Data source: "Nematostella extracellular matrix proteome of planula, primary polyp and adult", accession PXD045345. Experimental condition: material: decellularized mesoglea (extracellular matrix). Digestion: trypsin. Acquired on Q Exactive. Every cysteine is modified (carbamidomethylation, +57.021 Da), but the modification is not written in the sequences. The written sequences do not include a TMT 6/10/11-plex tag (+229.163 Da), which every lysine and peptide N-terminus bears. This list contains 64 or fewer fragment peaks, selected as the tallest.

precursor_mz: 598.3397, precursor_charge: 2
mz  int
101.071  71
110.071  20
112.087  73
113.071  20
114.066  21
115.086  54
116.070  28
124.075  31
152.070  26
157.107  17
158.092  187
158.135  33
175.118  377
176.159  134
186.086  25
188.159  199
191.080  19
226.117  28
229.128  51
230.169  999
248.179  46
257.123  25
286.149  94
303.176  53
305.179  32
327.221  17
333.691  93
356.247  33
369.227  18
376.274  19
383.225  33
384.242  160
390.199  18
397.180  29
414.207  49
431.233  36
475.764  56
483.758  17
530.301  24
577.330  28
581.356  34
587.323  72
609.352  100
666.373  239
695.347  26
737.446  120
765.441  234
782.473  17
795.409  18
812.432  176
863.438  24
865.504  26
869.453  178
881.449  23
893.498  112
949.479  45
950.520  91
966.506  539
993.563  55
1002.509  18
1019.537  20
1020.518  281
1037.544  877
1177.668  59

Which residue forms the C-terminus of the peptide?
Arginine, i.e. R.

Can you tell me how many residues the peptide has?
It has 10 residues.

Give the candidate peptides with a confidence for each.
  PGPQGVQGAR [0.99]

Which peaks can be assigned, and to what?
101.071 = immonium Q, 112.087 = immonium R-NH3, 157.107 = y(1)-H2O, 158.092 = y(1)-NH3, 175.118 = y(1), 229.128 = y(2)-NH3, 230.169 = intact tag, 257.123 = int(QGA), 286.149 = y(3)-NH3, 303.176 = y(3), 327.221 = b(1), 356.247 = a(2), 384.242 = b(2), 414.207 = y(4)-NH3, 431.233 = y(4), 530.301 = y(5), 581.356 = a(4), 587.323 = y(6), 609.352 = b(4), 666.373 = b(5), 737.446 = a(6), 765.441 = b(6), 795.409 = y(8)-NH3, 812.432 = y(8), 865.504 = a(7), 869.453 = y(9), 893.498 = b(7), 950.520 = b(8)

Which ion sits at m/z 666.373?
You are looking at b(5) at m/z 666.373, which corresponds to the first 5 residues (PGPQG), charge 1+.

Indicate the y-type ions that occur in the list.
y1, y3, y4, y5, y6, y8 and y9.

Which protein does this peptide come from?
Uncharacterized protein (NEMVEDRAFT_v1g205488, A7S1U6), residues 450 to 459 (not unique: other genes encoding it, 1).

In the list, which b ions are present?
b1, b2, b4, b5, b6, b7 and b8.